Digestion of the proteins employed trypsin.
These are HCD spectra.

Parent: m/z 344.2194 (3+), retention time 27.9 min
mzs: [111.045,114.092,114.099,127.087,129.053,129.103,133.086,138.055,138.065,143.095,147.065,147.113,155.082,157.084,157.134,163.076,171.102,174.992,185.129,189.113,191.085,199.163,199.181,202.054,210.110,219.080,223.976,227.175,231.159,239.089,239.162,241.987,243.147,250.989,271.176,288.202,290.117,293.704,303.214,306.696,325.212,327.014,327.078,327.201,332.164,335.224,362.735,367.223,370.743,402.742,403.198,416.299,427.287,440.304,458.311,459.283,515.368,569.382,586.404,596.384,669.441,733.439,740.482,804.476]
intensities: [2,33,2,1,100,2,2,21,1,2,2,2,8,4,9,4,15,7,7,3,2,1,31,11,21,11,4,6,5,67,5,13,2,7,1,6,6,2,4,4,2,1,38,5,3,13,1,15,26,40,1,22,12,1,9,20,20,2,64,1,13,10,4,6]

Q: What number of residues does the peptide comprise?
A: 9 residues.

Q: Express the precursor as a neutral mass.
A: A neutral mass of 1029.636 Da follows from (m/z − 1.00728) × 3.

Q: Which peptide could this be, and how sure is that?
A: LLAM[Oxidation]AVIRK (99%)

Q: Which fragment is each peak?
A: 147.113 (y1); 303.214 (y2); 416.299 (y3); 515.368 (y4); 586.404 (y5); 293.704 (y5^2); 733.439 (y6); 367.223 (y6^2); 804.476 (y7); 402.742 (y7^2); 459.283 (y8^2); 227.175 (b2); 129.103 (y1-18); 569.382 (y5-17); 669.441 (y6-64); 335.224 (y6-64^2); 740.482 (y7-64); 370.743 (y7-64^2); 427.287 (y8-64^2); 199.181 (a2); 290.117 (internal AM[Oxidation]A); 332.164 (internal LAM[Oxidation]); 403.198 (internal LAM[Oxidation]A)

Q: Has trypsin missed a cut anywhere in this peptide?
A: 1 skipped, after R8.

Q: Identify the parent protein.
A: THAP domain-containing protein 11 (THAP11, Q96EK4), residues 302 to 310.